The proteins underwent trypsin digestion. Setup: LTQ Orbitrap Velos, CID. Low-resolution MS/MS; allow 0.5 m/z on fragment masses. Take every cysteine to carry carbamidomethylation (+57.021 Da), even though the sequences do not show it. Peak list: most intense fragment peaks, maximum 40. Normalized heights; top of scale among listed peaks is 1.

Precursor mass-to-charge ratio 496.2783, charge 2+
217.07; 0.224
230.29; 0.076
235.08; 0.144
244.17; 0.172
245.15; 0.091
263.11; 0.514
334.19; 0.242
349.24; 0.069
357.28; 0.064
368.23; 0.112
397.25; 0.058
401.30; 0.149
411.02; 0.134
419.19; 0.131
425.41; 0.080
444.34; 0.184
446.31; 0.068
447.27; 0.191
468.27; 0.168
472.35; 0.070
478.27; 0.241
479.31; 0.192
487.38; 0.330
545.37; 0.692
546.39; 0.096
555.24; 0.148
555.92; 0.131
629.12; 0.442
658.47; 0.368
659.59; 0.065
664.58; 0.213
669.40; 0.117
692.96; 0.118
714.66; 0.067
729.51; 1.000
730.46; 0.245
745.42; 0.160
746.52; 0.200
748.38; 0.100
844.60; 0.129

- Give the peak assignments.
  y2 = 244.17; y3 = 357.28; y4 = 444.34; y5 = 545.37; y6 = 658.47; y7 = 729.51; y8 = 844.60; b2 = 263.11; b3 = 334.19; b4 = 447.27; b7 = 748.38; a2 = 235.08; precursor-H2O++ = 487.38; y5 isotope = 546.39; y6 isotope = 659.59

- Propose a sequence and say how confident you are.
  FDALTSLPK 0.99

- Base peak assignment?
  m/z 729.51 = y7; the last 7 residues (ALTSLPK), charge 1+.

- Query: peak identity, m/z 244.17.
  The signal at m/z 244.17 corresponds to y2, namely the last 2 residues (PK), charge 1+.